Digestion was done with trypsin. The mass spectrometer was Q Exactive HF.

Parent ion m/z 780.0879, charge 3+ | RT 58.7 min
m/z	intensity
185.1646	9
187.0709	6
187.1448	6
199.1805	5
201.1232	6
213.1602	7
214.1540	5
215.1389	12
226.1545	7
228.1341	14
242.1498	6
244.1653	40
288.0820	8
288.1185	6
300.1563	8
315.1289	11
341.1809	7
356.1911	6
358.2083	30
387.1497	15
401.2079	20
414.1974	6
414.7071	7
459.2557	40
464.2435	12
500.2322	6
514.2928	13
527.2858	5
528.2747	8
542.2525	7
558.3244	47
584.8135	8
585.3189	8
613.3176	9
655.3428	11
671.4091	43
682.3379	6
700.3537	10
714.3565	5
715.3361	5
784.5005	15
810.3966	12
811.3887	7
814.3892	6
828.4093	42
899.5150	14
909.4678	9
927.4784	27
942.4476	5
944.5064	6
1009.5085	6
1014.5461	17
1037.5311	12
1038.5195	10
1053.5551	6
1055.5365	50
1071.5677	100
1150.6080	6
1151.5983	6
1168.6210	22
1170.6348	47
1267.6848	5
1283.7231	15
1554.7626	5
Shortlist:
* LTAEVGQ[Deamidated]QVQIVGDDLLVTNPK | very likely
* LTAEVGQQ[Deamidated]VQIVGDDLLVTNPK | long shot
These differ only in where the modification sits.
Modifications: deamidation on Q7 | Formula: C102H172N26O36 | Monoisotopic mass: 2337.2428 Da | Share of listed intensity explained: 82% | Backbone bonds with an ion: 15 of 21 | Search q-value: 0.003 | Precursor neutral mass: 2337.242 Da | Stretches of unproven order: L1-T2, A3-Q7, P21-K22
Ions assigned, taking the likeliest candidate: 244.1653 [y2] | 358.2083 [y3] | 459.2557 [y4] | 558.3244 [y5] | 671.4091 [y6] | 899.5150 [y8] | 1014.5461 [y9] | 1071.5677 [y10] | 1170.6348 [y11] | 1283.7231 [y12] | 215.1389 [b2] | 700.3537 [b7] | 828.4093 [b8] | 927.4784 [b9] | 1055.5365 [b10] | 1168.6210 [b11] | 1267.6848 [b12] | 1554.7626 [b15] | 226.1545 [y2-H2O] | 341.1809 [y3-NH3] | 1053.5551 [y10-H2O] | 527.2858 [y10-H2O++] | 682.3379 [b7-H2O] | 810.3966 [b8-H2O] | 811.3887 [b8-NH3] | 909.4678 [b9-H2O] | 1037.5311 [b10-H2O] | 1038.5195 [b10-NH3] | 1150.6080 [b11-H2O] | 1151.5983 [b11-NH3] | 187.1448 [a2] | 185.1646 [internal-IV-CO] | 187.0709 [internal-GQ[Deamidated]] | 201.1232 [internal-VT] | 213.1602 [internal-IV] | 214.1540 [internal-QI-CO] | 228.1341 [internal-QV] | 242.1498 [internal-QI] | 288.0820 [internal-GDD] | 300.1563 [internal-AEV] | 315.1289 [internal-GQ[Deamidated]Q] | 356.1911 [internal-QVQ] | 387.1497 [internal-VGDD] | 414.1974 [internal-VGQ[Deamidated]Q]